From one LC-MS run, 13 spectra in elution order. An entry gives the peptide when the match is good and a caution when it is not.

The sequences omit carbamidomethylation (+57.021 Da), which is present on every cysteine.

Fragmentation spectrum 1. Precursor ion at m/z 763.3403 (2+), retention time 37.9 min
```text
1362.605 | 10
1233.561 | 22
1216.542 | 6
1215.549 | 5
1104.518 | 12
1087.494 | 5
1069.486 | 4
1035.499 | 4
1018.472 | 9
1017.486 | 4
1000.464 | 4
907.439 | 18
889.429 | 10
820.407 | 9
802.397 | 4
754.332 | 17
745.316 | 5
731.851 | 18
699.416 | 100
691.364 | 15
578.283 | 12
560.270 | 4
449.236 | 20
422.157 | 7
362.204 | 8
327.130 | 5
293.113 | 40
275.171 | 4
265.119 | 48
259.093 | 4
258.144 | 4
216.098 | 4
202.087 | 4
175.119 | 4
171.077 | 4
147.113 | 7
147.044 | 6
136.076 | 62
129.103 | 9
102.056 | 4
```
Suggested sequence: YEES[Dehydrated]QSELESSQK [fairly high]
Modifications: dehydration on S4 | Chemical formula: C63H96N16O28 | Monoisotopic mass: 1524.6580 Da | Order taken from the database: none
Peak annotations: 136.076 imm Y, 265.119 a2, 293.113 b2, 1233.561 y11, 449.236 y4, 907.439 y8, 754.332 p-H2O(2+), 691.364 y6, 578.283 y5, 1104.518 y10, 1362.605 y12, 889.429 y8-H2O, 1018.472 y9-NH3, 820.407 y7, 129.103 y1-H2O, 362.204 y3, 422.157 b3, 147.113 y1, 1216.542 y11-NH3, 1215.549 y11-H2O, 327.130 internal ES[Dehydrated]Q, 1087.494 y10-NH3, 216.098 internal QS, 102.056 imm E, 802.397 y7-H2O, 1035.499 y9, 275.171 y2, 560.270 y5-H2O, 1017.486 y9-H2O, 258.144 y2-NH3, 259.093 internal EE

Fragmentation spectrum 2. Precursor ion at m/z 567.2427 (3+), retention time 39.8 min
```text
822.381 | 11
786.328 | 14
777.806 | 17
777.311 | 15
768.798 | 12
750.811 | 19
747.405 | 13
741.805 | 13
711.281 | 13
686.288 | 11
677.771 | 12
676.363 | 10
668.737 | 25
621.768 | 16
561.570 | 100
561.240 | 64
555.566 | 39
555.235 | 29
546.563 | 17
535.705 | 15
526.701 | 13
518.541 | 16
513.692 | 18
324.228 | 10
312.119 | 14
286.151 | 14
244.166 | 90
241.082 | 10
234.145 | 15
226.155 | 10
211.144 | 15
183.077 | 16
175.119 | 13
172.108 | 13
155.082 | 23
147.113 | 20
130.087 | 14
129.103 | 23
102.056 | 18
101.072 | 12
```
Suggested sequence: QAEEAEEQANTNLSK + a calcium ion in place of two protons (+37.947 Da) (site open) [fairly high]
Peak annotations: 561.570 p-NH3(3+), 561.240 p-H2O(3+), 129.103 y1-H2O, 147.113 y1, 750.811 y13(2+), 102.056 imm E, 621.768 y11(2+), 183.077 b2-NH3, 234.145 y2, 312.119 b3-NH3, 130.087 y1-NH3, 786.328 y14(2+), 741.805 y13-H2O(2+), 747.405 y7, 172.108 a2, 101.072 a1, 677.771 y12-NH3(2+), 686.288 y12(2+), 676.363 y6

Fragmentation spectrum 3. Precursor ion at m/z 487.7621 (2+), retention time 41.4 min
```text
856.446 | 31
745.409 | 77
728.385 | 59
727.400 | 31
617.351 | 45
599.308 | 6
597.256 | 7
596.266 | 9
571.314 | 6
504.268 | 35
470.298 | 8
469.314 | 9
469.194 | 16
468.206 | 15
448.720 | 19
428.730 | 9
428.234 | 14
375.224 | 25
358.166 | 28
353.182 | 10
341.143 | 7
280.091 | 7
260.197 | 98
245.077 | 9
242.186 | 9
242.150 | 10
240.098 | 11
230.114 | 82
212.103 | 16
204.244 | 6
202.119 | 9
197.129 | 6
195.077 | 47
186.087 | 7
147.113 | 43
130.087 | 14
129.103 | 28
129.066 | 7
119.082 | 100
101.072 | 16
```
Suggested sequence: TQQLEDLK [high]
Modifications: none | Chemical formula: C41H71N11O16 | Monoisotopic mass: 973.5080 Da | Order taken from the database: T1-Q2
Peak annotations: 260.197 y2, 230.114 b2, 745.409 y6, 728.385 y6-NH3, 617.351 y5, 147.113 y1, 504.268 y4, 856.446 y7-NH3, 727.400 y6-H2O, 129.103 y1-H2O, 375.224 y3, 101.072 imm Q, 212.103 b2-H2O, 130.087 y1-NH3, 428.234 y7-H2O(2+), 242.150 internal QL, 242.186 y2-H2O, 245.077 internal ED, 202.119 a2, 341.143 b3-NH3

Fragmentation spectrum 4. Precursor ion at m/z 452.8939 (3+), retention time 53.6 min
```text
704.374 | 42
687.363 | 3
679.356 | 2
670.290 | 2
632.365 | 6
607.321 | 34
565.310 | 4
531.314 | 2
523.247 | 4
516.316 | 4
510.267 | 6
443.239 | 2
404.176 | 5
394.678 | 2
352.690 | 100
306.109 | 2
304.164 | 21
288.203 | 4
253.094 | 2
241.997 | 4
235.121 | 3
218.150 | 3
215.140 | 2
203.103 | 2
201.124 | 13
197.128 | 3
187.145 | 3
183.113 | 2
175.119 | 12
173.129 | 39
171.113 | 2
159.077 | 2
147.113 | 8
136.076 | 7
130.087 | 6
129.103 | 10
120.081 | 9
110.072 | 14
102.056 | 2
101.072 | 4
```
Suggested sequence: TPLHNDNSW[Trp->Kynurenin]IR [low]
Peak annotations: 110.072 imm H, 175.119 y1, 288.203 y2, 523.247 y8(2+), 565.310 y4, 679.356 y5, 171.113 a2

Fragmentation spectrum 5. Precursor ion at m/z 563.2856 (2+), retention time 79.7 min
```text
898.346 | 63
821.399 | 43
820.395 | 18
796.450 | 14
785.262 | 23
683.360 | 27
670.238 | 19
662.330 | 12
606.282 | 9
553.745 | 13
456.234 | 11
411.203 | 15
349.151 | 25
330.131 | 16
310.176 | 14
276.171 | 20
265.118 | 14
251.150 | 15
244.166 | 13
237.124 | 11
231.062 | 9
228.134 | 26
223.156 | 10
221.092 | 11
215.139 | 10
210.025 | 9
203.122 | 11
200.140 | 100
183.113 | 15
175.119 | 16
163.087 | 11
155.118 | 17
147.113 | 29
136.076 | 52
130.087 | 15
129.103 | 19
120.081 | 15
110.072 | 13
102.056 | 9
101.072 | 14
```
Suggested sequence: DDVINISGHR [fairly high]
Modifications: none | Chemical formula: C46H76N16O17 | Monoisotopic mass: 1124.5574 Da | Order taken from the database: N5-I6, S7-H9
Peak annotations: 683.360 y6, 175.119 y1, 330.131 b3, 796.450 y7, 110.072 imm H, 456.234 y4, 231.062 b2

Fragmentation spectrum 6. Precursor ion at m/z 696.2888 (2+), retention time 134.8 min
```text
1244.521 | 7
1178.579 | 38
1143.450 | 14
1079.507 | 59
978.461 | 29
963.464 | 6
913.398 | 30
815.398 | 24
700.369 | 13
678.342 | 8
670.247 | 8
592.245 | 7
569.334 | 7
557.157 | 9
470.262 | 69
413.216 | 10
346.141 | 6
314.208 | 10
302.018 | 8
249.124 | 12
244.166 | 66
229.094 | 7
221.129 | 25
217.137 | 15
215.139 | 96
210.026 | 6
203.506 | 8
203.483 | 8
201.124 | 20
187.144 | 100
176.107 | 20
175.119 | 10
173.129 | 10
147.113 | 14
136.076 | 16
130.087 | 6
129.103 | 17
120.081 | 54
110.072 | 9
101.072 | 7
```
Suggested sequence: FTDDFSYGM[Oxidation]HR [medium]
Peak annotations: 120.081 imm F, 913.398 y7, 221.129 a2, 136.076 imm Y, 1143.450 y9, 249.124 b2, 175.119 y1, 110.072 imm H, 346.141 b3-H2O

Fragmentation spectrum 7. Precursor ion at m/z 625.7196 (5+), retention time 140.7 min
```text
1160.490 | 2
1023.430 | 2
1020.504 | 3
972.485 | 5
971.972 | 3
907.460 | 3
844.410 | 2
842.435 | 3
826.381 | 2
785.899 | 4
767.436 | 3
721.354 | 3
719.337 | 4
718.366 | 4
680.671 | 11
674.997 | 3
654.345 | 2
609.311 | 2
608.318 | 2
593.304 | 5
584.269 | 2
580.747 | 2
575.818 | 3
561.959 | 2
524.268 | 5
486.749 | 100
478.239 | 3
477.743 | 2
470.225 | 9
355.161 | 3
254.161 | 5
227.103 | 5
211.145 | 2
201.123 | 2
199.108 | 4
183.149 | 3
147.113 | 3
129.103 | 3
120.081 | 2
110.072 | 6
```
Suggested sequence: IPEQSVLLLHACAHNPTGVDPRPEQW[Dioxidation]K [very low]
Peak annotations: 486.749 y7(2+), 470.225 internal PTGVD, 110.072 imm H, 254.161 internal PR, 972.485 y7, 227.103 internal PE, 718.366 b20(3+), 719.337 y5, 199.108 internal PT, 355.161 internal PEQ, 721.354 y12(2+), 129.103 y1-H2O, 842.435 b15(2+), 478.239 y7-NH3(2+), 147.113 y1, 767.436 b7, 183.149 a2, 477.743 y7-H2O(2+), 561.959 b15(3+), 608.318 internal PRPEQ, 211.145 b2, 826.381 internal PRPEQW[Dioxidation], 654.345 b6

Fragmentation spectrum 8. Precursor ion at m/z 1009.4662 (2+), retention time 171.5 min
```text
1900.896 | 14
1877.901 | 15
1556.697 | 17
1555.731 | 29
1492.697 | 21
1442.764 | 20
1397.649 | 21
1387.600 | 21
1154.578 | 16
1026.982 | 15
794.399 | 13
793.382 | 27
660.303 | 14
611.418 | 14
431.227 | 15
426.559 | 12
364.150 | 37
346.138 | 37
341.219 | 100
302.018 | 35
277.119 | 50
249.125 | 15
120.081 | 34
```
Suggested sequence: FESVSADQM[Oxidation]TLSW[Dioxidation]FPPK [low]
Peak annotations: 341.219 y3, 277.119 b2, 364.150 b3, 346.138 b3-H2O, 120.081 imm F, 1555.731 y13, 793.382 y6, 1397.649 y11, 1154.578 y9, 249.125 a2

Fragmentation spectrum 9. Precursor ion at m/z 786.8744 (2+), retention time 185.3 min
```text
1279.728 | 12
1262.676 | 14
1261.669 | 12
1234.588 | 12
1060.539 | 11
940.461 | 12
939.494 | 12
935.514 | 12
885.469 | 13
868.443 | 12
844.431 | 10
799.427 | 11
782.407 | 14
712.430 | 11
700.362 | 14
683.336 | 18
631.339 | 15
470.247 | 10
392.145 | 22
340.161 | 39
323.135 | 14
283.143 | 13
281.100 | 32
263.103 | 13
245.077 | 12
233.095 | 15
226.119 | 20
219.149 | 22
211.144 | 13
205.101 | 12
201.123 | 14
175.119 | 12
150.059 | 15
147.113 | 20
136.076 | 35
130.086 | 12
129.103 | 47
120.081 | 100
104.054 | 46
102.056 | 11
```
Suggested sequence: LSNTQGVVSAFSTMM [fairly high]
Modifications: none | Chemical formula: C66H109N17O23S2 | Monoisotopic mass: 1571.7324 Da | Order taken from the database: L1-S2, N3-V7, S9-T13
Peak annotations: 120.081 imm F, 104.054 imm M, 281.100 y2, 683.336 b7-NH3, 150.059 y1, 782.407 b8-NH3, 201.123 b2, 700.362 b7, 868.443 b9-H2O, 940.461 b10-NH3, 939.494 b10-H2O, 799.427 b8

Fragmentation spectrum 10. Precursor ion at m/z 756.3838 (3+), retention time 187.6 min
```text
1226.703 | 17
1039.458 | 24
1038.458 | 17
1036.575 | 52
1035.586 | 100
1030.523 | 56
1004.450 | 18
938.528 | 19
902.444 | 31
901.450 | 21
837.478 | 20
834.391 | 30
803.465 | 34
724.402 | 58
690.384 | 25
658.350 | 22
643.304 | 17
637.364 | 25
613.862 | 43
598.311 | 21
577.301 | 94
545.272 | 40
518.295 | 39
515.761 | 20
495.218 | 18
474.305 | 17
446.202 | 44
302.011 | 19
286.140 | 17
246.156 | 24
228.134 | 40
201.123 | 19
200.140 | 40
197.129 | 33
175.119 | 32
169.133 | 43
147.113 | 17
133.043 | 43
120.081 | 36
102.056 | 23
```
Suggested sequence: LNW[Dioxidation]VIVEGECPTLSYVVTR [fairly high]
Modifications: dioxidation on W3 | Chemical formula: C101H159N25O32S | Monoisotopic mass: 2266.1304 Da | Order taken from the database: L1-N2, V6-E9, V16-T18
Peak annotations: 1035.586 y9, 724.402 y6, 446.202 b3, 133.043 imm C(cam), 228.134 b2, 200.140 a2, 545.272 b4, 518.295 y9(2+), 175.119 y1, 637.364 y5, 102.056 imm E, 658.350 b5, 598.311 y10(2+), 837.478 y7, 938.528 y8, 286.140 internal VEG, 474.305 y4

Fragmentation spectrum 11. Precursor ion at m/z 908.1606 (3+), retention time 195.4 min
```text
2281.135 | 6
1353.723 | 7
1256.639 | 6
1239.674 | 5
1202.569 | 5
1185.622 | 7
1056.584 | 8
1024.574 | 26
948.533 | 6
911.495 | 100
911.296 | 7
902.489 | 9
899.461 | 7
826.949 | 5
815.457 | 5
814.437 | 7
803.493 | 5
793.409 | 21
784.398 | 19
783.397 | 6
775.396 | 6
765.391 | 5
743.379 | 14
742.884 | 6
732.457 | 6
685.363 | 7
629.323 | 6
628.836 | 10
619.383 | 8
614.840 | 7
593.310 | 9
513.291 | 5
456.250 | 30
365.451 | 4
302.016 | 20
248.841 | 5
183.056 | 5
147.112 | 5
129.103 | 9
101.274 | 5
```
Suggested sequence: KEGNASGVSLLEALDTILPPTRPTDK [fairly high]
Modifications: none | Chemical formula: C118H200N32O41 | Monoisotopic mass: 2721.4549 Da | Order taken from the database: K1-V8, S9-L11, P20-D25
Peak annotations: 911.495 y8, 456.250 y8(2+), 1024.574 y9, 793.409 b16(2+), 784.398 b16-H2O(2+), 743.379 b8, 628.836 b13(2+), 593.310 b12(2+), 129.103 y1-H2O, 902.489 p-NH3(3+), 1056.584 b11, 1185.622 b12, 814.437 y7, 1353.723 y12, 685.363 b14(2+), 1256.639 b13, 742.884 b15(2+), 147.112 y1

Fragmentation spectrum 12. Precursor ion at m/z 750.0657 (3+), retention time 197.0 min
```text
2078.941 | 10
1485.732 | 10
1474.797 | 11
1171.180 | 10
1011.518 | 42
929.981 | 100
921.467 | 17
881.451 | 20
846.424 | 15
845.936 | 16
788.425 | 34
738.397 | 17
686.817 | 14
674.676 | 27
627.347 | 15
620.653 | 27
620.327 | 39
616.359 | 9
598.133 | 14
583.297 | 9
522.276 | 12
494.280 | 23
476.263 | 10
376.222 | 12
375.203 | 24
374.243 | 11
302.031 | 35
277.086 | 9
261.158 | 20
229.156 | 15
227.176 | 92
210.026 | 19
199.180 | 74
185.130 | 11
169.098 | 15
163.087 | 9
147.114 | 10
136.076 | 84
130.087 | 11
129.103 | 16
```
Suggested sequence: LLYPADTPVGNDQLLEILNK with a sodium ion in place of a proton (+21.982 Da); the site is not settled [fairly high]
Peak annotations: 929.981 y17(2+), 227.176 b2, 136.076 imm Y, 199.180 a2, 1011.518 y18(2+), 620.327 y17(3+), 788.425 y14(2+), 674.676 y18(3+), 881.451 y16(2+), 261.158 y2, 921.467 y17-NH3(2+), 845.936 y15(2+), 129.103 y1-H2O, 169.098 internal PA, 376.222 y6(2+), 374.243 y3, 1474.797 y13, 130.087 y1-NH3, 147.114 y1

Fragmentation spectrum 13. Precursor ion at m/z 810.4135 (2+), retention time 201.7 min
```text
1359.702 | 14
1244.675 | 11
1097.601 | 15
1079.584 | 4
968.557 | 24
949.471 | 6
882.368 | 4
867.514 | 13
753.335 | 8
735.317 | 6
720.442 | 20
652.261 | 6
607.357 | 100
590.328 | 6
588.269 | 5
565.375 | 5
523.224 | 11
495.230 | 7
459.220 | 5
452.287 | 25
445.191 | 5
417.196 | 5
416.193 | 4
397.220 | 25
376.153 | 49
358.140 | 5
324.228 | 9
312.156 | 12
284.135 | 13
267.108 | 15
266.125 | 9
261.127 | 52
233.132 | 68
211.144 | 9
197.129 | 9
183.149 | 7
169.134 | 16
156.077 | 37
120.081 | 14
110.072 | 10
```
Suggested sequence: M[Oxidation]LDFETFLPILQH [high]
Modifications: oxidation on M1 | Chemical formula: C76H114N16O21S | Monoisotopic mass: 1618.8065 Da | Order taken from the database: M1-L2, P9-I10
Peak annotations: 607.357 y5, 233.132 a2, 261.127 b2, 376.153 b3, 156.077 y1, 452.287 internal PILQ, 397.220 y3, 968.557 y8, 720.442 y6, 267.108 y2-NH3, 1097.601 y9, 120.081 imm F, 1359.702 y11, 284.135 y2, 867.514 y7, 312.156 b3-CH4SO, 523.224 b4, 1244.675 y10, 110.072 imm H, 266.125 y2-H2O, 197.129 b2-CH4SO, 211.144 internal LP, 324.228 internal LPI, 495.230 a4, 183.149 internal LP-CO, 949.471 b8-CH4SO, 652.261 b5, 590.328 y5-NH3, 588.269 b5-CH4SO, 358.140 b3-H2O, 882.368 b7-H2O, 1079.584 y9-H2O

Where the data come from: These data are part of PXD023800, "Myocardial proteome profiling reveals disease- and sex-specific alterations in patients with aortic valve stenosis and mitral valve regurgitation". The sample material stems from Homo sapiens. Recorded for this sample: run type: pooled QC; method: Q Exactive HF-X, label-free data-dependent acquisition, unfractionated. Proteolytic enzyme: trypsin. The spectra were recorded with HCD fragmentation.